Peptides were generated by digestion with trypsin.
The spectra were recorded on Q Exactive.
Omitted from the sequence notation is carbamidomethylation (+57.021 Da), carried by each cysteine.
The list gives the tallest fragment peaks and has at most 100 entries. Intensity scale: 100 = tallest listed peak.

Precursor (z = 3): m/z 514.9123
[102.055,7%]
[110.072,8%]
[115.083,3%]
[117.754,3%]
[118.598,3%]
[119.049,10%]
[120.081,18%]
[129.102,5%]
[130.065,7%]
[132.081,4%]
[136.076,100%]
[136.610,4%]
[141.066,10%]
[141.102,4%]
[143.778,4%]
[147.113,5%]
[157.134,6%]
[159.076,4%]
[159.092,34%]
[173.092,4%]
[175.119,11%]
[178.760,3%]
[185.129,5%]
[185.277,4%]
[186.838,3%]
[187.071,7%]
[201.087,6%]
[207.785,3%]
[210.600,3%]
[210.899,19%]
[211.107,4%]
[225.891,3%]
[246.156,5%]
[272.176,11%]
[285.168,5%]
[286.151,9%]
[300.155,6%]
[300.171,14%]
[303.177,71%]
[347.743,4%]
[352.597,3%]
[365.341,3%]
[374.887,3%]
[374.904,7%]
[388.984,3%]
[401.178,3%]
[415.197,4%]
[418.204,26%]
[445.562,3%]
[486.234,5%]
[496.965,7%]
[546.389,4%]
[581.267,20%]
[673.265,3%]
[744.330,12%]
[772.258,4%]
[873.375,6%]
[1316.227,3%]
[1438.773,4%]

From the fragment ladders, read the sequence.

The precursor ion at m/z 514.9123 carries charge 3+, so its neutral mass is 1541.715 Da.

y ions: C-terminus first, starting mass water plus a proton (19.018):
y1 175.119: +156.101 = R
y2 303.177: +128.058 = Q
y3 418.204: +115.027 = D
y4 581.267: +163.063 = Y
y5 744.330: +163.063 = Y
y6 873.375: +129.045 = E
Remaining mass between the last y ion and MH+: 669.35 = an unresolved gap

b fragments, read from the N-terminus, starting with one proton (1.007):
b? 187.071: +186.064 = a gap that could be W, or A + D, or E + G
b? 300.155: +113.084 = L/I
b? 486.234: +186.079 = W

Given the precursor mass, the b ion at 486.234 and the y ion at 873.375 break bonds that are 184.12 apart: a gap that could be A + L/I

Reading, N- to C-terminus: <gap 186.064>LW<gap 184.12>EYYDQR (unresolved stretches are given as masses). L = Leu or Ile.

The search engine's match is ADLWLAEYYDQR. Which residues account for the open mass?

186.064 Da is AD, whose residues add up to 186.064.
184.12 Da is LA, whose residues add up to 184.121.
Total: 1541.715 Da calculated, 1541.715 Da from the precursor.

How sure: almost certain, 99%
Labelled peaks:
y1 175.119
y2 303.177
y3 418.204
y4 581.267
y5 744.330
y6 873.375
y9³⁺ 415.197
b2 187.071
b3 300.155
b4 486.234
y2-H2O 285.168
y2-NH3 286.151
y3-NH3 401.178
a2 159.076
LA-CO internal 157.134
AE-CO internal 173.092
LA internal 185.129
AE internal 201.087
LW-CO internal 272.176
LW internal 300.171
immonium E 102.055
immonium Y 136.076
immonium W 159.092